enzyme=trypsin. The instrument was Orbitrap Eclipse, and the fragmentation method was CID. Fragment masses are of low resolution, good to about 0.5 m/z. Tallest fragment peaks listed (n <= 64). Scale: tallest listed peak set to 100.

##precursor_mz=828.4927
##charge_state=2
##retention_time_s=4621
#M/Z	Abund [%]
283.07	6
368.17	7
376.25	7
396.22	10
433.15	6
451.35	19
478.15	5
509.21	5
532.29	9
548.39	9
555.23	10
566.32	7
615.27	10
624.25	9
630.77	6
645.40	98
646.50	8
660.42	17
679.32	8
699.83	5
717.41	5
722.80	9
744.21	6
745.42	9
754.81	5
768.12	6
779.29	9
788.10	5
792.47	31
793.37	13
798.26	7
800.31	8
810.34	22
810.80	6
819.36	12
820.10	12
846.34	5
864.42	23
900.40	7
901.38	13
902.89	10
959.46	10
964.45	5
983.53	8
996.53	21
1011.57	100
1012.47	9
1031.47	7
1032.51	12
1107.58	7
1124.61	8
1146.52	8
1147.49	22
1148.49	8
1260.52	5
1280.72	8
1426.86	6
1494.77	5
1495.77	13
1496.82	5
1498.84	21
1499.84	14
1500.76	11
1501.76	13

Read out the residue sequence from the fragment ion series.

Precursor at m/z 828.4927 and 2+, hence neutral mass 1654.971 Da.

y ions, from the C-terminus, starting at water plus a proton (19.018):
y1 451.35: +432.33 = K(+304.21)
y2 548.39: +97.04 = P
y3 645.40: +97.01 = P
y4 792.47: +147.07 = F
y6 996.53: +204.06 = maybe F + G, or G + M(+15.99); order not shown
y7 1124.61: +128.08 = Q
y(n) 1280.72: +156.11 = maybe R, or G + V; order not shown
Difference between MH+ and the last y ion: 375.26 = A with the terminal +304.21

Reading the b ions from the N-terminus, with a proton (1.007) as the start:
b1 376.25: +375.24 = A with the terminal +304.21
b(n) 532.29: +156.04 = maybe R, or G + V; order not shown
b(n) 660.42: +128.13 = Q
b(n) 717.41: +56.99 = G
b(n) 864.42: +147.01 = F
b(n) 1011.57: +147.15 = F
MH+ less water exceeds the last b ion by 626.40, corresponding to a stretch that the mass alone does not identify

These singly charged ions give only part of the sequence: [TMTpro]-A[gap 156.04]QGFFPPK[TMTpro].

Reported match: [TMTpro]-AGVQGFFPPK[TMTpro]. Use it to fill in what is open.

156.04 = GV (calculated 156.090)
The peptide's calculated mass is 1654.969 Da.

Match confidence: near certain
Peak identities:
376.25,b1
451.35,y1
532.29,b3
548.39,y2
645.40,y3
646.50,y3 isotope
660.42,b4
717.41,b5
792.47,y4
793.37,y4 isotope
819.36,p-H2O++
846.34,b6-H2O
864.42,b6
983.53,a7
996.53,y6
1011.57,b7
1012.47,b7 isotope
1107.58,y7-NH3
1124.61,y7
1280.72,y9